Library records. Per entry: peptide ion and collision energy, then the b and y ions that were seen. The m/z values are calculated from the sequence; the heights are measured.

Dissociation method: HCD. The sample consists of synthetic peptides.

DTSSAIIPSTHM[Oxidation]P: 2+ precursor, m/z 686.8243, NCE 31
116.071 14 y1
217.082 19 b2
263.106 5 y2
304.114 4 b3
391.146 4 b4
400.165 10 y3
462.183 30 b5
501.213 3 y4
575.267 22 b6
588.245 5 y5
685.297 100 y6
798.381 34 y7
911.466 15 y8
982.503 6 y9
1069.535 4 y10
1156.567 5 y11

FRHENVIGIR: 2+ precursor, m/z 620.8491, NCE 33
175.119 100 y1
304.177 25 b2
342.664 4 b5^2+
345.224 11 y3
392.198 11 b6^2+
448.741 4 b7^2+
458.309 8 y4
469.264 32 y8^2+
477.251 15 b8^2+
533.793 3 b9^2+
547.315 4 y9^2+
557.377 3 y5
570.278 8 b4
671.420 26 y6
684.321 5 b5
783.390 13 b6
800.462 22 y7
937.521 61 y8
953.495 17 b8
1066.579 21 b9

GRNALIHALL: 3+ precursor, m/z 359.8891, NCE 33
132.102 31 y1
214.130 5 b2
245.186 2 y2
256.651 2 b5^2+
328.173 22 b3
381.722 44 b7^2+
399.210 25 b4
417.241 13 b8^2+
453.282 3 y4
512.294 24 b5
566.366 3 y5
625.378 100 b6
833.474 2 b8

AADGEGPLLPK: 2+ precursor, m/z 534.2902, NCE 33
143.081 52 b2
147.113 31 y1
244.166 100 y2
258.108 18 b3
315.130 5 b4
357.250 19 y3
405.740 2 y8^2+
444.173 2 b5
463.253 10 y9^2+
567.386 11 y5
624.408 50 y6
711.331 5 b8
810.472 30 y8
824.415 5 b9
925.499 67 y9
996.536 4 y10